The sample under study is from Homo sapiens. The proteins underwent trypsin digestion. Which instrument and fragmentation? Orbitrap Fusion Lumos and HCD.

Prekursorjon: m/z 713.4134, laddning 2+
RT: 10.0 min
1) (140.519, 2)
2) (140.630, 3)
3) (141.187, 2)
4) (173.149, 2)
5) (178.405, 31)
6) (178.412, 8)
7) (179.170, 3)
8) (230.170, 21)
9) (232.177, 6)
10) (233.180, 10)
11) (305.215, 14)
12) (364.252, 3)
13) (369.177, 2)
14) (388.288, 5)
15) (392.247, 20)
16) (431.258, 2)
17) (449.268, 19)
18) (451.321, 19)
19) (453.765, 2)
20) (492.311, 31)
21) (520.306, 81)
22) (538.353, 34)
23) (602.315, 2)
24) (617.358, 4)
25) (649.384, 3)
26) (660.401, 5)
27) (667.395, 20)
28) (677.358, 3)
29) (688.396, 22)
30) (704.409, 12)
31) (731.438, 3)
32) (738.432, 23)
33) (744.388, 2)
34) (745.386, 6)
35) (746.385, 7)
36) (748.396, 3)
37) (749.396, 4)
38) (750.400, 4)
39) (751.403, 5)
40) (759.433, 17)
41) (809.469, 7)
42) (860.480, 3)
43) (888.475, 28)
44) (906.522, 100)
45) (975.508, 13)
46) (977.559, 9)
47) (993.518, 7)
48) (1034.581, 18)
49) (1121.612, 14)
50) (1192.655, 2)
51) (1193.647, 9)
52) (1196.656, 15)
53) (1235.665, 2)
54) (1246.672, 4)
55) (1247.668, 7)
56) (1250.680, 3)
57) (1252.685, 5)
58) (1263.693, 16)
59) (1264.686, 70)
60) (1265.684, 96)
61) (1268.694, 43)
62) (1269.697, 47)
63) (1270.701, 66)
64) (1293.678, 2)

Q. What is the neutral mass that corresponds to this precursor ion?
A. It is 1424.812 Da, since (m/z − 1.00728) × 2 gives that value.

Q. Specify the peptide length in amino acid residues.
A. Peptide length = 9 residues.

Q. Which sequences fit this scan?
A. (+304.21)-SGAPAAESK(+304.21)
P(correct): 0.99
Runners-up: none

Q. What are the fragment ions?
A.
* 906.522 = y6
* 520.306 = b3
* 538.353 = y2
* 492.311 = a3
* 888.475 = b7
* 738.432 = y4
* 688.396 = b5
* 392.247 = b1
* 667.395 = y3
* 451.321 = y1
* 449.268 = b2
* 1034.581 = y8
* 759.433 = b6
* 305.215 = whole tag
* 975.508 = b8
* 704.409 = precursor-H2O++
* 977.559 = y7
* 809.469 = y5
* 660.401 = a5
* 617.358 = b4
* 731.438 = a6
* 364.252 = a1
* 860.480 = a7
* 649.384 = y3-H2O
* 431.258 = b2-H2O
* 453.765 = y6++
* 369.177 = internal-PAAE

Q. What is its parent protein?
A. 14 kDa phosphohistidine phosphatase (PHPT1, Q9NRX4), residues 33 to 41.